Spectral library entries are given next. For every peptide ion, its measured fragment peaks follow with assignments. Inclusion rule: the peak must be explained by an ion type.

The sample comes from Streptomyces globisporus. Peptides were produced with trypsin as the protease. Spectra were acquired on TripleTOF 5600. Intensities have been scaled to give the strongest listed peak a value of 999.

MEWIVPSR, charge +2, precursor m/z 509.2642
86.0990 | 352 <imm L/I>
102.0560 | 63 <imm E>
104.0530 | 396 <imm M>
159.0920 | 802 <imm W>
233.0980 | 676 <a2>
261.0900 | 533 <b2>
342.1800 | 245 <y3-NH3>
359.2050 | 822 <y3>
370.7110 | 117 <y6-NH3^2>
379.2200 | 270 <y6^2>
447.1690 | 329 <b3>
458.2730 | 999 <y4>
500.2640 | 84 <parent-H2O^2>
560.2490 | 107 <b4>
571.3540 | 804 <y5>
659.3300 | 70 <b5>
757.4440 | 851 <y6>
886.4780 | 248 <y7>
Probability correct: 0.99

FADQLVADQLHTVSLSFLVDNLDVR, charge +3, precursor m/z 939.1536
86.0980 | 337 <imm L/I>
120.0830 | 999 <imm F>
175.1180 | 292 <y1>
187.0710 | 123 <internal-AD>
191.1190 | 350 <a2>
219.1110 | 240 <b2>
274.1870 | 729 <y2>
315.1270 | 303 <internal-ADQ>
334.1370 | 126 <b3>
357.1770 | 176 <y6-H2O^2>
389.2100 | 105 <y3>
428.2090 | 79 <internal-ADQL>
575.2820 | 98 <b5>
616.3370 | 164 <y5>
731.3630 | 131 <y6>
830.4410 | 131 <y7>
857.9480 | 86 <y15^2>
943.5300 | 164 <y8>
1071.5540 | 84 <y19^2>
1090.5950 | 81 <y9>
1121.1121 | 110 <y20^2>
1177.6100 | 219 <y10>
1177.6450 | 225 <y21^2>
1290.6930 | 99 <y11>
1377.7430 | 215 <y12>
1476.7850 | 99 <y13>
Probability correct: 0.99

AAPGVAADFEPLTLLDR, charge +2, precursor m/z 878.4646
70.0670 | 179 <imm P>
115.0860 | 111 <a2>
120.0820 | 114 <imm F>
297.1600 | 194 <b4>
325.1880 | 537 <internal-APGV>
368.2310 | 213 <a5>
396.2260 | 327 <b5>
425.2750 | 76 <internal-PLTL>
467.2570 | 89 <b6>
516.3100 | 84 <y4>
617.3600 | 76 <y5>
807.4280 | 999 <y15^2>
827.5050 | 638 <y7>
956.5360 | 283 <y8>
1103.5980 | 789 <y9>
1218.6340 | 486 <y10>
1289.6630 | 678 <y11>
1342.7120 | 76 <y12-H2O>
1360.7240 | 828 <y12>
1459.7791 | 91 <y13>
Probability correct: 0.99

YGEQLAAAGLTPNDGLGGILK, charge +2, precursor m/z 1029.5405
86.0990 | 387 <imm L/I>
136.0750 | 538 <imm Y>
313.1840 | 215 <internal-QLA>
315.1320 | 513 <internal-GEQ>
350.1340 | 358 <b3>
478.1860 | 480 <b4>
487.3230 | 173 <y5>
591.2770 | 170 <b5>
657.4250 | 494 <y7>
733.3550 | 164 <b7>
772.4560 | 198 <y8>
983.5440 | 999 <y10>
1084.5880 | 609 <y11>
1254.7061 | 500 <y13>
1325.7380 | 483 <y14>
1396.7750 | 366 <y15>
1467.8230 | 261 <y16>
Probability correct: 0.99

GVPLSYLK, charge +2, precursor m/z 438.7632
70.0660 | 98 <imm P>
72.0830 | 56 <imm V>
84.0810 | 52 <imm K-NH3>
86.0980 | 208 <imm L/I>
129.1040 | 580 <a2>
147.1130 | 101 <y1>
157.0970 | 125 <b2>
360.7200 | 999 <y6^2>
510.3000 | 162 <y4>
623.3790 | 62 <y5>
720.4270 | 381 <y6>
Probability correct: 0.90